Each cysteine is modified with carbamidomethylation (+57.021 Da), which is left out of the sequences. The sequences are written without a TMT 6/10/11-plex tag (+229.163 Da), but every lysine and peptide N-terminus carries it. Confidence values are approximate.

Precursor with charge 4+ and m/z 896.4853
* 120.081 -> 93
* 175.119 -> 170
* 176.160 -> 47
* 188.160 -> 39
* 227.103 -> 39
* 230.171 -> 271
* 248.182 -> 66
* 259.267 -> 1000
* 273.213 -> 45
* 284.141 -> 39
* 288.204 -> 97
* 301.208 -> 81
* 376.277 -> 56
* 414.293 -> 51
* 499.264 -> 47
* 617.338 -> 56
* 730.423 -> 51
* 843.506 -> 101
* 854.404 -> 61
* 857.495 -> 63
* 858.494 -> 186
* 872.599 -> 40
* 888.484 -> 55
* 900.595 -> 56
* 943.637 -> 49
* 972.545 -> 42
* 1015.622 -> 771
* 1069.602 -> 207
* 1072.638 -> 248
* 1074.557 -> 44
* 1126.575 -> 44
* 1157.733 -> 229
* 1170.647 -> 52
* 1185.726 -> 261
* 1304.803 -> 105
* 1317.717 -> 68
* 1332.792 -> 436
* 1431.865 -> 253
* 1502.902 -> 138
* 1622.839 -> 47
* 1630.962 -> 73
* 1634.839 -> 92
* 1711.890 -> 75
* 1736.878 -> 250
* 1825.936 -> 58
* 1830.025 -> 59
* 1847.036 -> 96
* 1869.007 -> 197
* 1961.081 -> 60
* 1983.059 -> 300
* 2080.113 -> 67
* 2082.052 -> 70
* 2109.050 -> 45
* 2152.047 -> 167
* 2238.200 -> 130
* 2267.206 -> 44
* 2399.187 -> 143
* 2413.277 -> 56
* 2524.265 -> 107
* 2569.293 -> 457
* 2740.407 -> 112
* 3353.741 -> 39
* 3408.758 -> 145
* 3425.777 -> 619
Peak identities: no ion series assigned
Candidate peptides: unknown

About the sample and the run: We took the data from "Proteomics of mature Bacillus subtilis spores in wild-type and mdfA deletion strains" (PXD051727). The sample was sourced from Bacillus subtilis PY79. Sample conditions: strain: PY79; material: mature spores; extract: high pH reversed-phase peptide fraction; fraction: 6. Proteolytic enzyme: trypsin. Data acquired on Orbitrap Fusion.